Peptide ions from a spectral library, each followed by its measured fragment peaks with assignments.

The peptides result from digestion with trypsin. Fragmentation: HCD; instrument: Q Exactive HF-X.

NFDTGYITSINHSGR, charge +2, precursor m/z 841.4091
120.082 12 immonium F
136.078 9 immonium Y
173.131 5 int SI-CO
175.121 7 y1
186.090 9
201.126 6 int SI
210.028 11
217.080 6
217.100 4
232.143 8 y2
234.127 52 a2
245.096 6 b2-NH3
262.122 37 b2
285.160 5
300.940 7
312.052 5
319.177 15 y3
322.145 5 int TGY
360.123 5 b3-NH3
377.150 17 b3
436.236 17
456.237 12 y4
478.197 10 b4
517.209 6 b5-H2O
518.095 4
518.194 7 b5-NH3
531.964 5
535.221 8 b5
570.282 27 y5
602.811 4 y11²⁺
634.035 14
644.220 8
653.348 14
653.841 7
654.320 5
670.291 5 a6
680.271 4 b6-H2O
681.261 8 b6-NH3
683.366 11 y6
698.285 15 b6
710.853 9 y13²⁺
713.371 5
733.122 6
751.135 11
758.356 6
770.400 30 y7
784.384 6 y14²⁺
789.377 8
810.400 5
811.374 6 b7
823.404 6
824.383 6
831.103 6
832.406 10 precursor-H2O²⁺
832.902 19 precursor-NH3²⁺
834.457 100
849.113 25
871.449 76 y8
939.442 5
984.534 51 y9
1147.599 19 y10
1204.622 35 y11
1305.668 20 y12
1420.698 23 y13
Confidence in the match: 99%

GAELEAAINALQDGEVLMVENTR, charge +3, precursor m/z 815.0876
101.073 13 a2
102.057 11 immonium E
120.082 13
129.068 20 b2
129.104 8
136.076 7
175.120 8 y1
185.167 7
220.518 6
244.169 16
245.133 8 int LM
258.111 28 b3
276.169 9 y2
299.177 21 int AIN
300.901 15
300.941 81
302.103 10 int DGE
314.173 11 int AEL
329.968 6
355.075 9
370.214 12 int AAIN
371.197 11 b4
390.215 19 y3
417.677 16
481.268 7 y8²⁺
500.240 15 b5
519.257 43 y4
553.268 7 b6-H2O
563.683 6
571.276 14 b6
618.327 68 y5
642.315 27 b7
738.385 7
749.369 100 y6
751.363 7
755.397 19 b8
756.388 8
841.433 7
862.456 86 y7
940.485 17 b10
941.469 8
961.518 23 y8
1147.586 17 y10
1152.462 8
1262.603 22 y11
1390.659 15 y12
1482.749 8
1483.719 12
Confidence in the match: 99%

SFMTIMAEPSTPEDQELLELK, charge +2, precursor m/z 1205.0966
120.082 4 immonium F
129.103 3 y1-H2O
133.088 9
147.114 5 y1
166.526 4
207.115 5 a2
215.141 6 int TI
233.098 3 int MT
235.111 10 b2
243.137 7 int EL
260.199 8 y2
300.938 8
328.171 4 int MTI-H2O
332.130 4 int MAE
346.183 4 int MTI
366.152 7 b3
389.244 4 y3
431.177 5
431.234 5
449.190 35 b4-H2O
456.325 11
467.202 17 b4
502.332 5 y4
517.252 4
534.281 5
544.264 14
552.294 4
562.278 33 b5-H2O
580.299 9
615.298 5
615.416 4 y5
633.321 6
693.319 12 b6-H2O
711.328 5 b6
744.342 4
746.340 4
749.891 4 y13²⁺
762.356 9
764.356 12 b7-H2O
780.320 6
782.363 6 b7
846.819 9
847.141 10
847.474 10
872.526 9 y7
893.401 10 b8-H2O
911.396 5
953.542 10
1110.540 4
1187.597 3
1213.645 22 y10
1239.597 6
1314.699 6 y11
1352.664 4
1378.707 4
1401.714 4 y12
1480.757 4 y13-H2O
1498.782 100 y13
1605.805 3
1609.808 6 y14-H2O
1627.827 12 y14
1698.863 15 y15
1829.911 10 y16
1830.876 5
Confidence in the match: 99%